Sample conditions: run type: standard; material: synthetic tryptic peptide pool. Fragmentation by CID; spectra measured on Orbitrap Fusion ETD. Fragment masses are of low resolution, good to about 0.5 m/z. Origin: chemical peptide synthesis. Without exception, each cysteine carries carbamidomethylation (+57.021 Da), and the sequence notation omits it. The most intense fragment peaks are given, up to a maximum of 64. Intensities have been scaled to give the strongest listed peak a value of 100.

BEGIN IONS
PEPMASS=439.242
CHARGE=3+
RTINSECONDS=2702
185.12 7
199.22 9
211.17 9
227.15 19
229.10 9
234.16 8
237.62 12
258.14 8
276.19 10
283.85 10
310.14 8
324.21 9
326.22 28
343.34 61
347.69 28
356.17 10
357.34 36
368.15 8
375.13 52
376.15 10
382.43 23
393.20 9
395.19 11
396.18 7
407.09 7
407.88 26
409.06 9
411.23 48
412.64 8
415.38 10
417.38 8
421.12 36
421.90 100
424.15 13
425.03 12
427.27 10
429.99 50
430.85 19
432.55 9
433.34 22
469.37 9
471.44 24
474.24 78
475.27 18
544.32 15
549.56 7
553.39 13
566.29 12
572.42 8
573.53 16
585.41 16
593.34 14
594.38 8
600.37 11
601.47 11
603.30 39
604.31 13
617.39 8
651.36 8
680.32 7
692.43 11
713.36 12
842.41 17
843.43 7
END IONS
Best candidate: AFHIPFEVVEK 99%
PTMs: none; Chemical formula: C64H94N14O16; Bonds covered: 9 of 10; Cleavage: one end was not made by the enzyme; Order not shown by the fragments: A1-F2
Peak assignments:
258.14 y2-H2O
276.19 y2
283.85 b5^2+
356.17 b3
357.34 b6^2+
375.13 y3
376.15 y3 isotope
421.90 b7^2+
424.15 y7^2+
433.34 precursor-H2O^3+
469.37 b4
471.44 b8^2+
474.24 y4
475.27 y4 isotope
549.56 y9^2+
566.29 b5
585.41 b10^2+
603.30 y5
604.31 y5 isotope
713.36 b6
842.41 b7
843.43 b7 isotope